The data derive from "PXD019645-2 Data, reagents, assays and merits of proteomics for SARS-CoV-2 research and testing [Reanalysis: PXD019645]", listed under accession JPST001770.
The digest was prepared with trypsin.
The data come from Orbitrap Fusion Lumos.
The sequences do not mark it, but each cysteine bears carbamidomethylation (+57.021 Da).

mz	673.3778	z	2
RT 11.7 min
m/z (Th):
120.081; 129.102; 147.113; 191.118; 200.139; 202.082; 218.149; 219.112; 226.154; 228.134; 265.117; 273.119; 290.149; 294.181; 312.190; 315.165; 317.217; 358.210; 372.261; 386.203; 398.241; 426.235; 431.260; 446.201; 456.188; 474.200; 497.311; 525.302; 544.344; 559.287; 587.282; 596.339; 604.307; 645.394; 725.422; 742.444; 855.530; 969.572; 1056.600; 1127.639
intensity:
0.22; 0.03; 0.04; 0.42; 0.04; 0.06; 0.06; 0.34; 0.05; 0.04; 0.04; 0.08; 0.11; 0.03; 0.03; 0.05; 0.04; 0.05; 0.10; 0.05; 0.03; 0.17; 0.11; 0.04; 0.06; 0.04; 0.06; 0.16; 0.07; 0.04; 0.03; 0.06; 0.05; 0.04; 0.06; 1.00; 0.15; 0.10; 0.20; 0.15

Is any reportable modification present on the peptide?
No, there is none to report.

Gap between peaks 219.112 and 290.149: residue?
Gap of 71.037 observed, consistent with residue mass 71.037 for alanine (A).

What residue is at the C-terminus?
K, lysine.

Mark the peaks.
147.113: y1+, 218.149: y2+, 317.217: y3+, 431.260: y4+, 544.344: y5+, 645.394: y6+, 742.444: y7+, 855.530: y8+, 969.572: y9+, 1056.600: y10+, 1127.639: y11+, 219.112: b2+, 290.149: b3+, 604.307: b6+, 129.102: y1-H2O+, 200.139: y2-H2O+, 725.422: y7-NH3+, 474.200: b5-NH3+, 587.282: b6-NH3+, 191.118: a2+, 202.082: SN internal, 228.134: NL internal, 273.119: ASN internal, 294.181: LPT-H2O internal, 312.190: LPT internal, 315.165: SNL internal, 386.203: ASNL internal, 398.241: LNVA internal, 426.235: NLPT internal, 525.302: PTLNV internal, 596.339: PTLNVA internal, 120.081: F immonium

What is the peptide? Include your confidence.
AFASNLPTLNVAK (confidence 99%)

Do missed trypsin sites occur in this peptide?
There are none.